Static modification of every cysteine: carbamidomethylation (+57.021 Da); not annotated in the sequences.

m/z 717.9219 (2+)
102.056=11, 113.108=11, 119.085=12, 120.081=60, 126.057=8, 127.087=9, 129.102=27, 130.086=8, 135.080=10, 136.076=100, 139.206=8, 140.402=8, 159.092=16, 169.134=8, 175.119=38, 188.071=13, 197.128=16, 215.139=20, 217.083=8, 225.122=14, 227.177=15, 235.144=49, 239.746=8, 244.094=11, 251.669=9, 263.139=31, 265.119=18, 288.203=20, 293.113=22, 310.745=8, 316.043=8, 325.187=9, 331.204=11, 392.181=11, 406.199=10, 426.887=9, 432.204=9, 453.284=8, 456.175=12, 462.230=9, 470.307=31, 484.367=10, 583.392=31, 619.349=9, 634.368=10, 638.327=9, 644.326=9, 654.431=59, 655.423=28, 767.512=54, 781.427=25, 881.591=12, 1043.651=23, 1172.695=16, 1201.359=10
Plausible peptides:
* VYEYLLAIPVVR: 99%
Modified residues: none | Formula: C70H111N15O17 | Monoisotopic mass: 1433.8282 Da | Precursor mass error: +0.7 ppm | Matched intensity: 55% | Protein's organism: Elysia crispata | Precursor neutral mass: 1433.829 Da | Order not fixed by the main ion series: V1-Y2, Y4-L5, P9-V11
Peak assignments:
  102.056 immonium E
  136.076 immonium Y
  169.134 int(PV-CO)
  175.119 y1
  197.128 int(PV)
  227.177 int(LL)
  235.144 a2
  263.139 b2
  265.119 int(YE-CO)
  293.113 int(YE)
  392.181 b3
  406.199 int(EYL)
  453.284 y4-NH3
  456.175 int(YEY)
  470.307 y4
  583.392 y5
  654.431 y6
  767.512 y7
  1043.651 y9
  1172.695 y10

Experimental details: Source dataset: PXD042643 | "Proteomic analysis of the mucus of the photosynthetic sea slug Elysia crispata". Sample species: Elysia crispata. The sample: material: mucus; time: adult. Digestion enzyme: trypsin. Note that the data were acquired on Q Exactive with HCD fragmentation.